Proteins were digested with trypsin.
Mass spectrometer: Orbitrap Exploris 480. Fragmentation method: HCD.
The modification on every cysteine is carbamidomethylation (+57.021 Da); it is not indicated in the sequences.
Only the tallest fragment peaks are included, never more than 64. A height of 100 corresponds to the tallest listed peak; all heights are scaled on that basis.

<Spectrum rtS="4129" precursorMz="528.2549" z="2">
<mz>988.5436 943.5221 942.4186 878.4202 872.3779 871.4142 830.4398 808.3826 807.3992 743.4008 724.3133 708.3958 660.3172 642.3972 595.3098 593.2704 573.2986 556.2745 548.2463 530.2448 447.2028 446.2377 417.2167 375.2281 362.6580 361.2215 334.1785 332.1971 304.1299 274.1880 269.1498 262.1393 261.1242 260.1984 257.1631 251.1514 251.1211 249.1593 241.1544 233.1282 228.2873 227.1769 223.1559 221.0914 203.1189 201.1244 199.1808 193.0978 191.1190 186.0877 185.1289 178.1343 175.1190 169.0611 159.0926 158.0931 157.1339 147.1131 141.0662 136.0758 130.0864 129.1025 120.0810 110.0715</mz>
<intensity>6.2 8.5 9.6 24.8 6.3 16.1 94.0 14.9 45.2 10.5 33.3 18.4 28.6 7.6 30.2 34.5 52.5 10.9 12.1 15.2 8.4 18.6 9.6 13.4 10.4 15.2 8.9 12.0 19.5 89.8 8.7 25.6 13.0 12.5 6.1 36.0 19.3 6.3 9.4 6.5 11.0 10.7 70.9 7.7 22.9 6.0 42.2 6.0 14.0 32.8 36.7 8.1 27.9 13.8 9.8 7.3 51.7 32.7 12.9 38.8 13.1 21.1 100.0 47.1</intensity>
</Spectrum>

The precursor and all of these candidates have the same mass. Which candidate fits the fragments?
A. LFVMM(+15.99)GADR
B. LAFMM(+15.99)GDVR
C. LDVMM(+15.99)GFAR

B

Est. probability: 98%
Identified fragments: 120.0810 imm F, 157.1339 a2, 158.0931 y1-NH3, 175.1190 y1, 185.1289 b2, 257.1631 y2-NH3, 274.1880 y2, 332.1971 b3, 362.6580 y6²⁺, 446.2377 y4, 593.2704 y5, 660.3172 y6-CH4SO, 724.3133 y6, 878.4202 y8-CH4SO, 942.4186 y8
Apparently also in the isolation window: ILSGIPDSVR, charge 2, m/z 528.81; its peaks: 227.1769 b2, 361.2215 y3, 573.2986 y5, 743.4008 y7, 830.4398 y8, 943.5221 y9